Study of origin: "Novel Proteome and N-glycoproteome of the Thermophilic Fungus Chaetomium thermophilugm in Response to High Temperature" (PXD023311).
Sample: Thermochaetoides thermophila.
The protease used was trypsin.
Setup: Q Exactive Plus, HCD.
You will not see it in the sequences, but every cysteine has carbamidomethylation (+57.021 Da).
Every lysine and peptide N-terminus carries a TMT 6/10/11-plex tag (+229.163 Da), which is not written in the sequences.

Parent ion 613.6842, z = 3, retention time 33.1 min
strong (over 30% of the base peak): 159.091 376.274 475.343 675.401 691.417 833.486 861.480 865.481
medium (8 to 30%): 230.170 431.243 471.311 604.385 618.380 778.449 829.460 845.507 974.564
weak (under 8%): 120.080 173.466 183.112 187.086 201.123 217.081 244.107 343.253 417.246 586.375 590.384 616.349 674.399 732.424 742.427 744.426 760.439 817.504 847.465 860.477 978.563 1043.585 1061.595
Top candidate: LGAFGWLSSSEVK
Estimated confidence: 99%
PTMs: only the fixed ones; Elemental formula: C80[13C]8H137N17[15N]2O23; Theoretical neutral mass: 1838.0344 Da; Explained intensity: 89%; Bonds covered: 11 of 12; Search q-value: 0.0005; Source protein: Carboxylic ester hydrolase (CTHT_0031800, G0S4V4); Location: 203-215; Taxon: Chaetomium thermophilum; Neutral mass: 1838.031 Da
Annotated peaks: {"675.401": "b5", "861.480": "b6", "475.343": "y2", "376.274": "y1", "159.091": "imm(W)", "865.481": "y6", "833.486": "a6", "691.417": "y4", "778.449": "y5", "604.385": "y3", "618.380": "b4", "974.564": "b7", "471.311": "b3", "230.170": "cleaved tag", "120.080": "imm(F)", "244.107": "internal GW", "1061.595": "b8", "978.563": "y7", "847.465": "y6-H2O", "586.375": "y3-H2O", "217.081": "internal SE", "201.123": "internal LS", "343.253": "b1", "183.112": "internal LS-H2O", "590.384": "a4", "760.439": "y5-H2O", "1043.585": "b8-H2O"}